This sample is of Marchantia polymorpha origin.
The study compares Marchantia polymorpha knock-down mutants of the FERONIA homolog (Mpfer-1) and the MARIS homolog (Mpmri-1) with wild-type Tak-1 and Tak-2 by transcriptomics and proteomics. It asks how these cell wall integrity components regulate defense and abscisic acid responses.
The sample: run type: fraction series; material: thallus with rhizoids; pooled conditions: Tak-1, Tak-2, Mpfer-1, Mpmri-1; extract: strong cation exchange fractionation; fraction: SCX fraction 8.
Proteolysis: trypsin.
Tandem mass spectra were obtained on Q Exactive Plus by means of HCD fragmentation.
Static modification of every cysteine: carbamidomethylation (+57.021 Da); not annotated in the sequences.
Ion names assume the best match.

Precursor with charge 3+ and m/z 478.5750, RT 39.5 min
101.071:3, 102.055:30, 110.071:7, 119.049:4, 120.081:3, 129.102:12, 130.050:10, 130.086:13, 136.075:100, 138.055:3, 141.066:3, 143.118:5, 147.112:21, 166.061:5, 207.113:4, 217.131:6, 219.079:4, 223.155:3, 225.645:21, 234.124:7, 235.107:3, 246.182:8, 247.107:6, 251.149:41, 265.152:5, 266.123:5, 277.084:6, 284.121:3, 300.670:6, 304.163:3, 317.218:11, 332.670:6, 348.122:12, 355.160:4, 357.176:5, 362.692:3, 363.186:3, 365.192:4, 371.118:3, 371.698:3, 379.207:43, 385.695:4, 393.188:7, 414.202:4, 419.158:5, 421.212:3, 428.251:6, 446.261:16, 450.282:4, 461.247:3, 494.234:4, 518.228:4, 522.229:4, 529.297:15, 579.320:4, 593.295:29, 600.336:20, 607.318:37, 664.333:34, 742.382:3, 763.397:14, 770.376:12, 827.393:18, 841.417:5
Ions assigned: [(136.075, "imm Y"), (379.207, "b3+"), (251.149, "b2+"), (607.318, "b5+"), (664.333, "y6+"), (102.055, "imm E"), (593.295, "y5+"), (147.112, "y1+"), (600.336, "y6-CH4SO+"), (827.393, "y7+"), (446.261, "y4+"), (529.297, "y5-CH4SO+"), (763.397, "y7-CH4SO+"), (130.086, "y1-NH3+"), (129.102, "y1-H2O+"), (348.122, "int. AM(+15.99)E"), (770.376, "b6+"), (317.218, "y3+"), (246.182, "y2+"), (110.071, "imm H"), (277.084, "int. M(+15.99)E"), (428.251, "y4-H2O+"), (300.670, "y6-CH4SO++"), (332.670, "y6++"), (266.123, "int. HQ"), (419.158, "int. AM(+15.99)EA"), (357.176, "int. QVE"), (841.417, "b7+"), (494.234, "int. HQVE"), (207.113, "int. YA-CO"), (219.079, "int. AM(+15.99)"), (414.202, "y7++"), (579.320, "a5+"), (385.695, "b6++"), (365.192, "int. HQV"), (421.212, "b7++"), (304.163, "b5++"), (223.155, "a2+"), (461.247, "b4-NH3+"), (742.382, "a6+"), (235.107, "int. YA"), (101.071, "imm Q")]
Peptide candidates:
1. LHQVEYAM(+15.99)EAVK (confidence 0.99)
Mass error: +0.8 ppm; Matched intensity: 84%; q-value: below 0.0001; Protein: Proteasome subunit alpha type (AXG93_138s1220, A0A176VNJ1); Location: 19-30; Precursor neutral mass: 1432.703 Da